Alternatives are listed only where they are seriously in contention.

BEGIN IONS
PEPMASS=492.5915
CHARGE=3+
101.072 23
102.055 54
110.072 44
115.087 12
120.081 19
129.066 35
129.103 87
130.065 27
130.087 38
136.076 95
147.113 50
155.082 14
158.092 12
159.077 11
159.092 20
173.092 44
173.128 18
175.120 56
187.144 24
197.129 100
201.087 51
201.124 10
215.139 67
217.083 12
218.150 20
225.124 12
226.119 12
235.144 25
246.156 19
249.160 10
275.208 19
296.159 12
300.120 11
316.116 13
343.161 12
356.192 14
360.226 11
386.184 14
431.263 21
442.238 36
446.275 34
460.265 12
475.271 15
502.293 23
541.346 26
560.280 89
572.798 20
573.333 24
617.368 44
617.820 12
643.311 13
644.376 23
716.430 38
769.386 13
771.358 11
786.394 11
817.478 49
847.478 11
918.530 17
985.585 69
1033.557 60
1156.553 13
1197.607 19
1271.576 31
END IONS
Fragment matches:
101.072  imm(Q)
102.055  a1
129.103  y1-H2O
130.087  y1-NH3
147.113  y1
215.139  a2
225.124  b2-H2O
275.208  y2
296.159  b3-H2O
316.116  AED internal
343.161  VDQ internal
572.798  y10-H2O++
617.368  y5
716.430  y6
817.478  y7
918.530  y8
1033.557  y9
Match: EIAEDTTVDQVKK (very high)
Elemental formula: C62H106N16O25
Theoretical neutral mass: 1474.7515 Da
Error: +0.8 ppm
Intensity explained: 33%
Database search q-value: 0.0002
From protein: Succinyl-CoA:3-ketoacid-coenzyme A transferase (Tb11.02.0290, Q386P1)
Observed mass: 1474.753 Da

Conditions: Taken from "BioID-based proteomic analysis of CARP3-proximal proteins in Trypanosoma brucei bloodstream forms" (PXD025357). The sample was prepared from Trypanosoma brucei. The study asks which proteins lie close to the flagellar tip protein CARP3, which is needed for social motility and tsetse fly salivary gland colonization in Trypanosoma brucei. Sample conditions: material: cells; time: bloodstream form. Protease: trypsin. Data were collected on Q Exactive. Charge deconvolution was applied to those fragments whose charge was readable.